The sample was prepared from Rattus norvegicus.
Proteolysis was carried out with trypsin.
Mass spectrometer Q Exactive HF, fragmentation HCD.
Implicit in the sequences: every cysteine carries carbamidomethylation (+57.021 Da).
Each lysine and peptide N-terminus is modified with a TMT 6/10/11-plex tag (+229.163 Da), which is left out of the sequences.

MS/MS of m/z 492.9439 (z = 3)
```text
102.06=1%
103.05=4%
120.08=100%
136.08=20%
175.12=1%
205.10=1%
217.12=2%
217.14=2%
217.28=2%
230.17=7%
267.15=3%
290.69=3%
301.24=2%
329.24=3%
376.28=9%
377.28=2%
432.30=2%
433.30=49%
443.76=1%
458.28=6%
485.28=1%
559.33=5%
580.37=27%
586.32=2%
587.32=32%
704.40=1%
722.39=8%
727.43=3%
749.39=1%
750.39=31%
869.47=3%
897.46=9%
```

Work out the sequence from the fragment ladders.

The precursor ion (m/z 492.9439, charge 3+) has a neutral mass of 1475.810 Da.

y ions: C-terminus first, starting mass water plus a proton (19.018):
y1 376.28: +357.26 = K(+229.16)
y2 433.30: +57.02 = G
y3 580.37: +147.07 = F
y4 727.43: +147.06 = F
MH+ exceeds the last y ion by 749.39, corresponding to a gap (residues unknown)

b series, N-terminal residue first, counted from a proton (1.007):
b1 329.24: +328.23 = V with the terminal +229.16
b2 458.28: +129.04 = E
b3 587.32: +129.04 = E
b4 750.39: +163.07 = Y
b5 897.46: +147.07 = F
Remaining mass between the last b ion and MH+ - H2O: 561.35 = a gap (residues unknown)

VEEYFFGK, calculated mass 1475.807 Da, is the peptide that was matched.

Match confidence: 99%
Explained peaks: y(1) 376.28, y(2) 433.30, y(3) 580.37, y(3) 2+ 290.69, y(4) 727.43, b(1) 329.24, b(2) 458.28, b(3) 587.32, b(4) 750.39, b(5) 897.46, a(1) 301.24, a(3) 559.33, a(4) 722.39, a(5) 869.47, internal-FG 205.10, imm. E 102.06, imm. F 120.08, imm. Y 136.08, tag ion 230.17